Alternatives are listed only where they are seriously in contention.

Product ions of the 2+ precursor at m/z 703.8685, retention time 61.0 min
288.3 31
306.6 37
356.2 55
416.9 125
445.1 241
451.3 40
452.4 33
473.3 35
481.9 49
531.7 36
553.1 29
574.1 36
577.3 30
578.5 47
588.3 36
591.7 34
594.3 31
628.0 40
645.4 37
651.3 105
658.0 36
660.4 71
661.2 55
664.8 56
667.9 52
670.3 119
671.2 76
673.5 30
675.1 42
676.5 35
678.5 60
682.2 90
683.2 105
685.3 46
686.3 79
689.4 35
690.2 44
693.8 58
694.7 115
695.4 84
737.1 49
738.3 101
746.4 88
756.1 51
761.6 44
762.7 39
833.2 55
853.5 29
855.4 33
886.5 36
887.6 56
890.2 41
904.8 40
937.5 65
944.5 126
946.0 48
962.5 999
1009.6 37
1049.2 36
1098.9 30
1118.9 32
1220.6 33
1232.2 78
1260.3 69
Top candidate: (pyro)-QLGYPTLEAYLR
Posterior probability: 0.95
PTMs: cyclisation to pyroglutamate on the N-terminus
Chemical formula: C66H99N15O19
Matched intensity: 40%
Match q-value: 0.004
From protein: Tudor domain-containing protein 7 (Tdrd7, Q8K1H1)
Location: 43-54
Order taken from the database: Q1-Y4, P5-L7, E8-A9, L11-R12
Assigned peaks:
* 288.3 = y2
* 445.1 = b4
* 451.3 = y3
* 651.3 = y5
* 694.7 = precursor-H2O++
* 738.3 = b7-H2O
* 746.4 = y6-H2O
* 944.5 = y8-H2O
* 962.5 = y8

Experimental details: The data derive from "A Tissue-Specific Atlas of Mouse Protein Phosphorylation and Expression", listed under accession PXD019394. The sample is from Mus musculus. Protease for the digest: trypsin. Which instrument and fragmentation? LTQ Orbitrap and CID. Expect fragment mass errors of up to 0.5 m/z.